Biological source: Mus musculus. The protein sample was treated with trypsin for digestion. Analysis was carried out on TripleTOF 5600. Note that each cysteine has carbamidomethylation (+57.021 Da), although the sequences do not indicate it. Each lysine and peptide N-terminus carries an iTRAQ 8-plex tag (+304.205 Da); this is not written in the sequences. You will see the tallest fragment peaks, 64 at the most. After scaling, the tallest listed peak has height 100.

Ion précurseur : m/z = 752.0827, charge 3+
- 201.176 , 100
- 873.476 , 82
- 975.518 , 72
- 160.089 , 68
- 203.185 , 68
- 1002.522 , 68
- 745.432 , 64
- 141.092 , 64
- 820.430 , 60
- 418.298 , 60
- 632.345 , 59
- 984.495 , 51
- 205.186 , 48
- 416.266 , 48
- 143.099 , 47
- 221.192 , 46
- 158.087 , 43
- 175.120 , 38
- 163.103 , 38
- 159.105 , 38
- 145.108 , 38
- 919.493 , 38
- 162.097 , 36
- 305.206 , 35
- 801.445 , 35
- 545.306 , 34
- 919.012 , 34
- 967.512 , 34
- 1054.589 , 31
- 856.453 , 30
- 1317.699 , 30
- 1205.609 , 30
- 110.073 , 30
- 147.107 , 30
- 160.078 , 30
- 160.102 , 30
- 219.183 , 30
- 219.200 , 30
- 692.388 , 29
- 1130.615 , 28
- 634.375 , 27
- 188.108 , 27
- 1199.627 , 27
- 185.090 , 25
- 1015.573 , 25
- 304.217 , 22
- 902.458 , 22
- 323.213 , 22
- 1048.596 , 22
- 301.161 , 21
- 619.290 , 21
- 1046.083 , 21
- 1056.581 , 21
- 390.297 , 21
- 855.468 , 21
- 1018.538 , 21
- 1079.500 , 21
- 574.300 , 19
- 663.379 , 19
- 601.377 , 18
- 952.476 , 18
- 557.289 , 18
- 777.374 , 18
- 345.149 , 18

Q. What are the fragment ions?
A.
| m/z | ion |
|---|---|
| 175.120 | y1 |
| 416.266 | y3 |
| 545.306 | y4 |
| 632.345 | y5 |
| 745.432 | y6 |
| 873.476 | y7 |
| 1002.522 | y8 |
| 418.298 | b1 |
| 634.375 | b3 |
| 820.430 | b5 |
| 855.468 | b10^2 |
| 856.453 | y7-NH3 |
| 984.495 | y8-H2O |
| 975.518 | b12-NH3^2 |
| 390.297 | a1 |

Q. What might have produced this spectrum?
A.
1. LSEGEKEQISEQLR, probability 0.99

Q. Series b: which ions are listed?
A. b1, b3, b5 and b10.

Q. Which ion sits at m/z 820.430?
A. At m/z 820.430: b5, corresponding to the first 5 residues (LSEGE), charge 1+.

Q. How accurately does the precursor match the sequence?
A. The computed m/z is 752.0881; the error is therefore -7.2 ppm.